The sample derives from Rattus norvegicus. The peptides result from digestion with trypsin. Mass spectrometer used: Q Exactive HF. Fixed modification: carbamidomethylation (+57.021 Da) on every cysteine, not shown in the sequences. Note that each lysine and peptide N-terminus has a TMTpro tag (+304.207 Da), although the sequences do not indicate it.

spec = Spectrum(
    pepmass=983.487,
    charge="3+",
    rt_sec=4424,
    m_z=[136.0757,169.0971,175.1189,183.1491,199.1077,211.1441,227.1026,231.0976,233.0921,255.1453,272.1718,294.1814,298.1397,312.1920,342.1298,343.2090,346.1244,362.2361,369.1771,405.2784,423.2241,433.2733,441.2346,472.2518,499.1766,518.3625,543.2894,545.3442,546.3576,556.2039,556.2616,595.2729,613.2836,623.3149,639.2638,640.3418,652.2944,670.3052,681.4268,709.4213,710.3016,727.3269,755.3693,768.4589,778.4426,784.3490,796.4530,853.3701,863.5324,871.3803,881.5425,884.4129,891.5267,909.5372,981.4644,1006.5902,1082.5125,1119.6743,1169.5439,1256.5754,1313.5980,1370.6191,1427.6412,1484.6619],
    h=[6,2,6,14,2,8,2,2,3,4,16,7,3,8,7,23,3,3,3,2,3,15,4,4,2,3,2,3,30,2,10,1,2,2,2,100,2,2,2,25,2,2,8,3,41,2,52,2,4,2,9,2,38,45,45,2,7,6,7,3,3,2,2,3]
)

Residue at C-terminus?
R = arginine.

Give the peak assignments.
175.1189 [y1 +R], 272.1718 [y2 +P], 343.2090 [y3 +A], 472.2518 [y4 +E], 543.2894 [y5 +A], 640.3418 [y6 +P], 755.3693 [y7 +D], 884.4129 [y8 +E], 981.4644 [y9 +P], 1082.5125 [y10 +T], 1169.5439 [y11 +S], 1256.5754 [y12 +S], 1313.5980 [y13 +G], 1370.6191 [y14 +G], 1427.6412 [y15 +G], 1484.6619 [y16 +G], 362.2361 [b1 +G], 433.2733 [b2 +A], 546.3576 [b3 +I], 709.4213 [b4 +Y], 796.4530 [b5 +S], 909.5372 [b6 +I], 1006.5902 [b7 +P], 1119.6743 [b8 +I], 255.1453 [y2-NH3], 623.3149 [y6-NH3], 778.4426 [b5-H2O], 891.5267 [b6-H2O], 405.2784 [a2], 518.3625 [a3], 681.4268 [a4], 768.4589 [a5], 881.5425 [a6], 169.0971 [PA internal], 183.1491 [IP-CO internal], 199.1077 [TP internal], 211.1441 [IP internal], 227.1026 [PE internal], 231.0976 [TE internal], 294.1814 [PIT-H2O internal], 298.1397 [PAE internal], 312.1920 [PIT internal], 342.1298 [PED internal], 346.1244 [TED internal], 369.1771 [PAEA internal], 441.2346 [PITE internal], 556.2616 [PITED internal], 613.2836 [PITEDG internal], 639.2638 [PEDPAE internal], 136.0757 [Imm-Y]

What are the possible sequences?
GAIYSIPITEDGGGGSSTPEDPAEAPR
Confidence: very high, 99%
Other contenders: none found

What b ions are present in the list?
b1, b2, b3, b4, b5, b6, b7 and b8.